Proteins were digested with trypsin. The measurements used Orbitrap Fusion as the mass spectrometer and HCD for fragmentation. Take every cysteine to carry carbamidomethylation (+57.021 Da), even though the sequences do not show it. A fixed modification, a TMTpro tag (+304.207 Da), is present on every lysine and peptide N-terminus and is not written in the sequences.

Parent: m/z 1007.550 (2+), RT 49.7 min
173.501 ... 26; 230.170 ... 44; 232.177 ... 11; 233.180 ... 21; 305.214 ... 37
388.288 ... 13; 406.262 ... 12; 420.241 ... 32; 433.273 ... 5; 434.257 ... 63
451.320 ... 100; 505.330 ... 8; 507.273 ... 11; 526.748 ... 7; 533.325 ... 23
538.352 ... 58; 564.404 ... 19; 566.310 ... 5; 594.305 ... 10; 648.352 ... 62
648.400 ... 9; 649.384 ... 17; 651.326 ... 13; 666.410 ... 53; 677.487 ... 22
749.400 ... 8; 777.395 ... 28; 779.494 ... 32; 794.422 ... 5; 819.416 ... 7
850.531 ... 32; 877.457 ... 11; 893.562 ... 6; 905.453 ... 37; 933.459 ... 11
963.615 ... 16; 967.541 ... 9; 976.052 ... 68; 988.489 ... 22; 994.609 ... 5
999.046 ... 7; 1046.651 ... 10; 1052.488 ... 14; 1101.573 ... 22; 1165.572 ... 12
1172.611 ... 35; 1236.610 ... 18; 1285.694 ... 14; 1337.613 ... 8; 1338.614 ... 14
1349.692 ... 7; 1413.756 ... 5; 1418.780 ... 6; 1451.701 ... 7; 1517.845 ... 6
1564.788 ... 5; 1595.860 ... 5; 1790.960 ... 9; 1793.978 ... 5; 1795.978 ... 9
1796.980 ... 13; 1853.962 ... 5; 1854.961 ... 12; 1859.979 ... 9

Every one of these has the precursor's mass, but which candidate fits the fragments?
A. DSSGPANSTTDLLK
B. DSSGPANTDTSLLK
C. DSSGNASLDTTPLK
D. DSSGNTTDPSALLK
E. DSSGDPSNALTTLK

The answer is A. Matched b and y ion counts: 12 for A, 10 for B, 6 for C, 8 for D and 6 for E.

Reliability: near certain
Ions assigned:
| m/z | ion |
|---|---|
| 305.214 | cleaved tag |
| 420.241 | b1 |
| 451.320 | y1 |
| 507.273 | b2 |
| 564.404 | y2 |
| 566.310 | a3 |
| 594.305 | b3 |
| 651.326 | b4 |
| 677.487 | y3 |
| 819.416 | b6 |
| 893.562 | y5 |
| 933.459 | b7 |
| 994.609 | y6 |
| 999.046 | precursor-17^2 |
| 1337.613 | b11 |
Looks chimeric with: EVDEQM[+15.9949]LAIQSK (2+, m/z 1008.05): b2 533.325, y2 538.352, b3 648.352, y3 666.410, b4 777.395, y4 779.494, y5 850.531, b5 905.453, y6 963.615, b6 1052.488, b7 1165.572, b8 1236.610, b9 1349.692, b11 1564.788